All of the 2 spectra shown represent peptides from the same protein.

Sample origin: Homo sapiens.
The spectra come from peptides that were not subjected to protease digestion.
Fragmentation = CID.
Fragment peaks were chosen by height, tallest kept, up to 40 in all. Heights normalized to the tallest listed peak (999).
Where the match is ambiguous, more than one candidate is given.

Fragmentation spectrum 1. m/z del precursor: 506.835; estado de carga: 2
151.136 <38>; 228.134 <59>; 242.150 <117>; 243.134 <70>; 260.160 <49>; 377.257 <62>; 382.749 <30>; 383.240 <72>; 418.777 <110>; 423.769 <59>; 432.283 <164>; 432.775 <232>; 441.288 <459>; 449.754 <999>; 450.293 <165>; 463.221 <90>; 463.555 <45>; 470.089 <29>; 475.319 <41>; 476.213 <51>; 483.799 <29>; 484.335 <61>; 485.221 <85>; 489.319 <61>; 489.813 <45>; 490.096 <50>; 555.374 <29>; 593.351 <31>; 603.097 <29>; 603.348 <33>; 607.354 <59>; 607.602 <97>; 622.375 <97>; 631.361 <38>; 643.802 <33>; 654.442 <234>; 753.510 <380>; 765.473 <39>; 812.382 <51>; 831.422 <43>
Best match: KRAKAVVQL, near certain
Identified fragments: 260.160 [y(2)] | 484.335 [b(4)] | 555.374 [b(5)] | 654.442 [b(6)] | 753.510 [b(7)] | 377.257 [b(7) 2+] | 441.288 [b(8) 2+] | 242.150 [y(2)-H2O] | 243.134 [y(2)-NH3] | 432.283 [b(8)-H2O 2+] | 432.775 [b(8)-NH3 2+]

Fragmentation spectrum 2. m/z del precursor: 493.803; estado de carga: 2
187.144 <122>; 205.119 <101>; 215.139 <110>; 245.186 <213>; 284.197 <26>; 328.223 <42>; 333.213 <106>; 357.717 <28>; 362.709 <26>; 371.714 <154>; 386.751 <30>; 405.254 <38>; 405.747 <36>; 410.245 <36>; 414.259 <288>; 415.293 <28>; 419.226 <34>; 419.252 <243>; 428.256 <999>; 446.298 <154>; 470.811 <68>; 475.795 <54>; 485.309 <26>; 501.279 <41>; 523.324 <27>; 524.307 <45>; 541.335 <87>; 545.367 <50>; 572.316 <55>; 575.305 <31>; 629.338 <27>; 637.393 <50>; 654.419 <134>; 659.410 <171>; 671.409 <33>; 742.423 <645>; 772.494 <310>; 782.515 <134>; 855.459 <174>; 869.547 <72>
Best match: GRSSIAGLLL, very likely; GRSVTAGIII, long shot
Identified fragments, assuming the first: 245.186 [y(2)] | 415.293 [y(4)] | 501.279 [b(5)] | 572.316 [b(6)] | 629.338 [b(7)] | 742.423 [b(8)] | 371.714 [b(8) 2+] | 428.256 [b(9) 2+] | 362.709 [b(8)-H2O 2+] | 419.252 [b(9)-H2O 2+] | 284.197 [int GLL]
Likely co-fragmented peptide: TLLNVIKSV [z=2] - 205.119 [y(2)] | 215.139 [b(2)] | 328.223 [b(3)] | 333.213 [y(3)] | 446.298 [y(4)] | 541.335 [b(5)] | 545.367 [y(5)] | 654.419 [b(6)] | 659.410 [y(6)] | 772.494 [y(7)] | 782.515 [b(7)] | 869.547 [b(8)]

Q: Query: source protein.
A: Plectin (PLEC, Q15149).